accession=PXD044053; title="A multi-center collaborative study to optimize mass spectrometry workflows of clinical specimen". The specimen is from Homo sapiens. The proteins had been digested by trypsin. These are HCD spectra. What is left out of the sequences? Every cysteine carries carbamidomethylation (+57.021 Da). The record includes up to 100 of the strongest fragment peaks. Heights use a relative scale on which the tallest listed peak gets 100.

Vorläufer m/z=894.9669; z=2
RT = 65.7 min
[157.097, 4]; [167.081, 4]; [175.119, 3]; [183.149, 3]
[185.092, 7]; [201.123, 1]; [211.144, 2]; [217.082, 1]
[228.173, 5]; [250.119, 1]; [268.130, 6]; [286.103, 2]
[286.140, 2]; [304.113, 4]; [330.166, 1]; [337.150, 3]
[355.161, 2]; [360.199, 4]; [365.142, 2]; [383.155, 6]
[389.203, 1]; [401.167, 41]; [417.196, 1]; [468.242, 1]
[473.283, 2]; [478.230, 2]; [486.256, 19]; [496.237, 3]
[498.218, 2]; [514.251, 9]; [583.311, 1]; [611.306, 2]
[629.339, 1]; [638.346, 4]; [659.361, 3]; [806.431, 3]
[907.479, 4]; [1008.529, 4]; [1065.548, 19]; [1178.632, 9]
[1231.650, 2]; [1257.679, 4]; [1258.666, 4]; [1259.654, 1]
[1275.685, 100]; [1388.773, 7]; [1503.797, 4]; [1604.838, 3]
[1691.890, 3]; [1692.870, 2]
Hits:
1. PSTDLPLGTTFWLGQR, 99%
Mods: none
Calculated monoisotopic mass: 1787.9206 Da
Share of listed intensity explained: 92%
Backbone bonds with an ion: 14 of 15
Protein match: Protein kinase C-binding protein NELL2 (NELL2, Q99435)
Location: 179-194
Organism: Homo sapiens
Residues the ladder does not order: G14-Q15
Peak assignments: 157.097 is a2, 167.081 is b2-H2O, 175.119 is y1, 183.149 is internal LP-CO, 185.092 is b2, 211.144 is internal LP, 217.082 is internal TD, 268.130 is b3-H2O, 286.103 is internal STD-H2O, 286.140 is b3, 304.113 is internal STD, 330.166 is internal TDL, 360.199 is y3, 383.155 is b4-H2O, 401.167 is b4, 417.196 is internal STDL, 473.283 is y4, 486.256 is a5, 496.237 is b5-H2O, 514.251 is b5, 583.311 is a6, 611.306 is b6, 629.339 is y11-H2O++, 638.346 is y11++, 659.361 is y5, 806.431 is y6, 907.479 is y7, 1008.529 is y8, 1065.548 is y9, 1178.632 is y10, 1257.679 is y11-H2O, 1258.666 is y11-NH3, 1275.685 is y11, 1388.773 is y12, 1503.797 is y13, 1604.838 is y14, 1691.890 is y15